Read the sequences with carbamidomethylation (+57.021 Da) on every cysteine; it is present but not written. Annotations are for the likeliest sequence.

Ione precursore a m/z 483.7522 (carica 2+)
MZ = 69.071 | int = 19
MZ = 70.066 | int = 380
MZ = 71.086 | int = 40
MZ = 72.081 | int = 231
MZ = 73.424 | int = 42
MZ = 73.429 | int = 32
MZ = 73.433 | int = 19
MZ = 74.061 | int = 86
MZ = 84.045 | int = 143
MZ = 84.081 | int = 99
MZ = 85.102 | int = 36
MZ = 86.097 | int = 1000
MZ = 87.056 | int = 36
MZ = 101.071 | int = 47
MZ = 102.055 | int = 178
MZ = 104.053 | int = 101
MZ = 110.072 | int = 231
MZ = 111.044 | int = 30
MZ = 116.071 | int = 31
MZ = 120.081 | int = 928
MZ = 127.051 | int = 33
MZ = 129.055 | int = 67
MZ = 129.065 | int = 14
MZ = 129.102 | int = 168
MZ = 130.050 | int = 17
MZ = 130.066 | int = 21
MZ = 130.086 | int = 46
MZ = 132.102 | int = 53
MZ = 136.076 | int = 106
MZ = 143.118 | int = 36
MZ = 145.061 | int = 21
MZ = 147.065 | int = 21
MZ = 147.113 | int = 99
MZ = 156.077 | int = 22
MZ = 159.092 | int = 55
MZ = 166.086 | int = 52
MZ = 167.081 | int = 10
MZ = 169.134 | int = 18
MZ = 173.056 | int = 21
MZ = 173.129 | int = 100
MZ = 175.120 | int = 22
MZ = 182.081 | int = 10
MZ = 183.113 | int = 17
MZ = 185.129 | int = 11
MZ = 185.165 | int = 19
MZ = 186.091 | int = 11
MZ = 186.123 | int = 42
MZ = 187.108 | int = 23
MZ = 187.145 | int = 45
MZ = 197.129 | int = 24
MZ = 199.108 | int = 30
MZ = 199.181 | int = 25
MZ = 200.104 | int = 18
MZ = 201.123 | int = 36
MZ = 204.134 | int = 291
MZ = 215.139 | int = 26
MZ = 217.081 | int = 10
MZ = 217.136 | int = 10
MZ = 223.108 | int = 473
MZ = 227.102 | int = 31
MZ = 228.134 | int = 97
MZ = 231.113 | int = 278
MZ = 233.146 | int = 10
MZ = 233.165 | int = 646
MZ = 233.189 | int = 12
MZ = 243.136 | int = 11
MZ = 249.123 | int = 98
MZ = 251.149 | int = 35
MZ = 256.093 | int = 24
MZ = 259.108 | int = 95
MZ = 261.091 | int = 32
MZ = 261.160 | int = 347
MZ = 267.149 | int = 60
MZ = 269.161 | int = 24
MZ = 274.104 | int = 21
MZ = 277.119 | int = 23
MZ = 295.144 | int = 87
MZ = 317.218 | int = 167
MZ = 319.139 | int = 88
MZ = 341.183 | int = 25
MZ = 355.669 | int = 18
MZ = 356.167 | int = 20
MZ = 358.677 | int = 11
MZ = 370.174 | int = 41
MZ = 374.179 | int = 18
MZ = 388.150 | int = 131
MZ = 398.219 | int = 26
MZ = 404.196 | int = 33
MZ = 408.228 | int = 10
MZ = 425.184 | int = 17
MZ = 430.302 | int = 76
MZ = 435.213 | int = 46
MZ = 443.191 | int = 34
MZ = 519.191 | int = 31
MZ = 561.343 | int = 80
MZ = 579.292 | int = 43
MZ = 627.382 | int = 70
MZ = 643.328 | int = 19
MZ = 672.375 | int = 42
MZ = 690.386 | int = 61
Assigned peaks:
  84.045 E-H2O immonium
  84.081 K-NH3 immonium
  86.097 L/I immonium
  102.055 a_1
  104.053 M immonium
  120.081 F immonium
  129.102 y_1-H2O
  130.086 y_1-NH3
  147.113 y_1
  186.123 y_2-H2O
  187.108 y_2-NH3
  204.134 y_2
  249.123 a_2
  259.108 b_2-H2O
  277.119 b_2
  317.218 y_3
  388.150 b_3-H2O
  430.302 y_4
  519.191 b_4-H2O
  561.343 y_5
  672.375 y_6-H2O
  690.386 y_6
Candidate: EFEMLLGK
Certainty: 0.50
Could also be: EFEMILGK (confidence 0.50)

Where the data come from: Sample origin: Nematostella vectensis. The digest was prepared with trypsin. Instrument used: Q Exactive. Fragmentation used: HCD.